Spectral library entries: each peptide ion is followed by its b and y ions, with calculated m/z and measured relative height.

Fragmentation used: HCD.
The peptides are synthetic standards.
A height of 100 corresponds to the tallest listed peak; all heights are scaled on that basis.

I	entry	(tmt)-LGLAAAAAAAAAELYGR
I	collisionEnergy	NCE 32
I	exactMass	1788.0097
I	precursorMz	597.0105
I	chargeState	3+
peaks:
m=175.12 h=8 <y1>
m=232.14 h=19 <y2>
m=343.25 h=4 <b1>
m=395.20 h=31 <y3>
m=508.29 h=31 <y4>
m=513.36 h=6 <b3>
m=584.40 h=29 <b4>
m=637.33 h=52 <y5>
m=655.43 h=58 <b5>
m=708.37 h=85 <y6>
m=726.47 h=71 <b6>
m=779.40 h=100 <y7>
m=797.51 h=50 <b7>
m=850.44 h=85 <y8>
m=868.55 h=23 <b8>
m=921.48 h=50 <y9>
m=939.58 h=10 <b9>
m=992.52 h=23 <y10>
m=1010.62 h=6 <b10>
m=1063.55 h=10 <y11>
m=1081.66 h=2 <b11>
END

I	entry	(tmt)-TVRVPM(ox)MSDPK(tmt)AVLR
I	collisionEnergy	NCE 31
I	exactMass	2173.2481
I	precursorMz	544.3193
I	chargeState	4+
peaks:
m=175.12 h=12 <y1>
m=288.20 h=2 <y2>
m=293.70 h=3 <b3(2+)>
m=430.29 h=1 <b2>
m=456.81 h=100 <y6(2+)>
m=458.31 h=2 <y4>
m=465.28 h=1 <b6(2+)>
m=497.27 h=3 <y11(3+)>
m=514.33 h=2 <y7(2+)>
m=557.84 h=3 <y8(2+)>
m=572.99 h=1 <b11(3+)>
m=596.67 h=4 <b12(3+)>
m=623.36 h=3 <y9(2+)>
m=629.69 h=5 <b13(3+)>
m=631.83 h=38 <b9(2+)>
m=667.39 h=6 <b14(3+)>
m=745.41 h=3 <y11(2+)>
END

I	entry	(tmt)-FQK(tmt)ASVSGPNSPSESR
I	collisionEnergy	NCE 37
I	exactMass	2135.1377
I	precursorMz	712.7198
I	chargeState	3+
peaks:
m=175.12 h=38 <y1>
m=262.15 h=93 <y2>
m=288.14 h=1 <y5(2+)>
m=377.24 h=32 <b1>
m=391.19 h=4 <y3>
m=431.78 h=27 <b3(2+)>
m=437.21 h=6 <y8(2+)>
m=465.72 h=2 <y9(2+)>
m=467.30 h=39 <b4(2+)>
m=478.23 h=6 <y4>
m=505.30 h=21 <b2>
m=510.82 h=100 <b5(2+)>
m=560.35 h=53 <b6(2+)>
m=575.28 h=41 <y5>
m=603.87 h=55 <b7(2+)>
m=632.38 h=57 <b8(2+)>
m=662.31 h=21 <y6>
m=680.90 h=5 <b9(2+)>
m=737.92 h=58 <b10(2+)>
m=781.44 h=47 <b11(2+)>
m=816.43 h=15 <y14(2+)>
m=862.56 h=7 <b3>
m=873.41 h=30 <y8>
m=880.46 h=29 <y15(2+)>
m=930.43 h=45 <y9>
m=933.59 h=8 <b4>
m=938.00 h=14 <b14(2+)>
m=981.52 h=35 <b15(2+)>
m=1017.46 h=79 <y10>
m=1020.62 h=9 <b5>
m=1116.53 h=19 <y11>
m=1119.69 h=8 <b6>
m=1203.56 h=30 <y12>
m=1206.72 h=6 <b7>
m=1263.75 h=6 <b8>
m=1274.60 h=25 <y13>
END

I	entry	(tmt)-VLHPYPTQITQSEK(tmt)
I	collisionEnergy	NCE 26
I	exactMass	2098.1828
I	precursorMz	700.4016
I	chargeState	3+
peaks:
m=290.19 h=7 <b3(2+)>
m=338.72 h=12 <b4(2+)>
m=376.28 h=15 <y1>
m=411.23 h=7 <y5(2+)>
m=420.25 h=57 <b5(2+)>
m=442.32 h=10 <b2>
m=505.32 h=18 <y2>
m=519.30 h=9 <b7(2+)>
m=531.80 h=5 <y7(2+)>
m=579.38 h=74 <b3>
m=583.33 h=50 <b8(2+)>
m=592.35 h=57 <y3>
m=630.85 h=100 <y9(2+)>
m=639.87 h=60 <b9(2+)>
m=690.40 h=24 <b10(2+)>
m=720.41 h=41 <y4>
m=754.43 h=15 <b11(2+)>
m=760.91 h=35 <y11(2+)>
m=797.94 h=12 <b12(2+)>
m=821.46 h=77 <y5>
m=839.50 h=73 <b5>
m=934.54 h=24 <y6>
m=1062.60 h=11 <y7>
m=1163.65 h=8 <y8>
m=1260.70 h=38 <y9>
END

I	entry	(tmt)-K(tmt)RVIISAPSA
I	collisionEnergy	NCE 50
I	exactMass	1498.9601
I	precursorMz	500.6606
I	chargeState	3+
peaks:
m=177.09 h=32 <y2>
m=274.14 h=51 <y3>
m=294.22 h=10 <b1(2+)>
m=372.27 h=100 <b2(2+)>
m=421.80 h=63 <b3(2+)>
m=478.34 h=96 <b4(2+)>
m=534.89 h=53 <b5(2+)>
m=578.40 h=85 <b6(2+)>
m=587.43 h=14 <b1>
m=955.68 h=22 <b4>
END

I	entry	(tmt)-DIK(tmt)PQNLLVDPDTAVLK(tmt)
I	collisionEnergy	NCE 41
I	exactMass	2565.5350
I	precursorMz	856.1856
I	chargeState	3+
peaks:
m=345.20 h=24 <b1>
m=376.28 h=41 <y1>
m=408.27 h=17 <b3(2+)>
m=456.80 h=3 <b4(2+)>
m=458.28 h=10 <b2>
m=489.36 h=41 <y2>
m=520.83 h=20 <b5(2+)>
m=577.85 h=100 <b6(2+)>
m=588.43 h=18 <y3>
m=634.39 h=50 <b7(2+)>
m=659.47 h=11 <y4>
m=690.93 h=22 <b8(2+)>
m=740.47 h=5 <b9(2+)>
m=760.51 h=16 <y5>
m=797.98 h=14 <b10(2+)>
m=815.54 h=16 <b3>
m=875.54 h=5 <y6>
m=972.59 h=27 <y7>
m=1040.65 h=2 <b5>
m=1087.62 h=5 <y8>
m=1154.69 h=5 <b6>
m=1186.69 h=2 <y9>
m=1267.78 h=3 <b7>
m=1380.86 h=1 <b8>
m=1594.96 h=1 <b10>
END

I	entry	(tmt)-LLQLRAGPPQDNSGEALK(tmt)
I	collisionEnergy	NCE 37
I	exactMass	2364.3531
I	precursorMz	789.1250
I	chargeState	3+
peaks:
m=343.25 h=56 <b1>
m=376.28 h=79 <y1>
m=427.29 h=17 <b5(2+)>
m=456.34 h=30 <b2>
m=462.81 h=6 <b6(2+)>
m=489.36 h=30 <y2>
m=491.32 h=11 <b7(2+)>
m=539.85 h=15 <b8(2+)>
m=560.40 h=41 <y3>
m=584.40 h=30 <b3>
m=588.38 h=4 <b9(2+)>
m=644.34 h=3 <y10(2+)>
m=652.41 h=13 <b10(2+)>
m=689.44 h=9 <y4>
m=692.87 h=28 <y11(2+)>
m=697.48 h=12 <b4>
m=709.92 h=100 <b11(2+)>
m=746.46 h=25 <y5>
m=766.94 h=15 <b12(2+)>
m=810.46 h=8 <b13(2+)>
m=833.49 h=21 <y6>
m=834.95 h=9 <y14(2+)>
m=838.97 h=6 <b14(2+)>
m=891.49 h=6 <y15(2+)>
m=903.49 h=34 <b15(2+)>
m=939.01 h=20 <b16(2+)>
m=947.54 h=45 <y7>
m=955.52 h=7 <y16(2+)>
m=981.64 h=7 <b7>
m=995.55 h=9 <b17(2+)>
m=1012.06 h=21 <y17(2+)>
m=1062.56 h=11 <y8>
m=1287.67 h=9 <y10>
END

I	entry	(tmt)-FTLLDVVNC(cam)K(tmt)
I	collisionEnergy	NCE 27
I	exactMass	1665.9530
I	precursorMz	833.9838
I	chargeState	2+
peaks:
m=376.28 h=38 <y1>
m=377.24 h=29 <b1>
m=478.29 h=27 <b2>
m=536.31 h=20 <y2>
m=591.37 h=38 <b3>
m=650.35 h=35 <y3>
m=704.45 h=45 <b4>
m=749.42 h=32 <y4>
m=819.48 h=100 <b5>
m=848.49 h=72 <y5>
m=918.55 h=29 <b6>
m=963.51 h=43 <y6>
m=1017.62 h=38 <b7>
m=1076.60 h=21 <y7>
m=1131.66 h=13 <b8>
m=1189.68 h=12 <y8>
m=1290.73 h=23 <y9>
END

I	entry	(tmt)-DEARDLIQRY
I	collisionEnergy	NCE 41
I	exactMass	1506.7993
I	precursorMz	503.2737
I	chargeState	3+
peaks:
m=182.08 h=16 <y1>
m=338.18 h=10 <y2>
m=345.20 h=69 <b1>
m=351.19 h=19 <b4(2+)>
m=408.71 h=100 <b5(2+)>
m=465.25 h=49 <b6(2+)>
m=466.24 h=35 <y3>
m=474.24 h=86 <b2>
m=517.79 h=30 <y8(2+)>
m=521.79 h=26 <b7(2+)>
m=545.28 h=35 <b3>
m=579.32 h=45 <y4>
m=582.31 h=18 <y9(2+)>
m=585.82 h=38 <b8(2+)>
m=692.41 h=42 <y5>
m=807.44 h=36 <y6>
m=929.49 h=11 <b6>
END

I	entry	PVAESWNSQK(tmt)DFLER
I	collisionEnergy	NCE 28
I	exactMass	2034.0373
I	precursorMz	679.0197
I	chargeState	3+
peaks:
m=175.12 h=9 <y1>
m=197.13 h=45 <b2>
m=268.17 h=19 <b3>
m=304.16 h=2 <y2>
m=397.21 h=10 <b4>
m=417.25 h=2 <y3>
m=484.24 h=4 <b5>
m=518.80 h=2 <y6(2+)>
m=564.31 h=10 <y4>
m=582.83 h=3 <y7(2+)>
m=626.35 h=10 <y8(2+)>
m=670.32 h=4 <b6>
m=683.37 h=18 <y9(2+)>
m=736.37 h=2 <b11(2+)>
m=776.41 h=18 <y10(2+)>
m=819.93 h=36 <y11(2+)>
m=884.45 h=21 <y12(2+)>
m=919.97 h=100 <y13(2+)>
m=969.50 h=22 <y14(2+)>
END

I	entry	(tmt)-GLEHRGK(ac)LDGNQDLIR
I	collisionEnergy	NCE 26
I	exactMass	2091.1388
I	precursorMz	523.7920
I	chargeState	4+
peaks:
m=175.12 h=45 <y1>
m=201.15 h=4 <y3(2+)>
m=287.19 h=1 <b1>
m=288.20 h=66 <y2>
m=322.69 h=7 <y5(2+)>
m=333.69 h=4 <b4(2+)>
m=350.54 h=23 <b7(3+)>
m=379.71 h=4 <y6(2+)>
m=388.23 h=8 <b8(3+)>
m=400.28 h=5 <b2>
m=401.29 h=81 <y3>
m=408.22 h=1 <y7(2+)>
m=411.74 h=7 <b5(2+)>
m=426.58 h=46 <b9(3+)>
m=440.25 h=3 <b6(2+)>
m=445.58 h=18 <b10(3+)>
m=483.60 h=54 <b11(3+)>
m=516.31 h=100 <y4>
m=521.95 h=2 <y13(3+)>
m=522.28 h=2 <y9(2+)>
m=525.31 h=53 <b7(2+)>
m=529.32 h=11 <b3>
m=564.63 h=6 <b13(3+)>
m=564.96 h=29 <y14(3+)>
m=581.85 h=16 <b8(2+)>
m=639.36 h=23 <b9(2+)>
m=644.37 h=25 <y5>
m=667.87 h=26 <b10(2+)>
m=724.89 h=23 <b11(2+)>
m=758.42 h=4 <y6>
m=815.44 h=4 <y7>
m=846.44 h=3 <b13(2+)>
m=846.94 h=9 <y14(2+)>
m=903.48 h=2 <y15(2+)>
END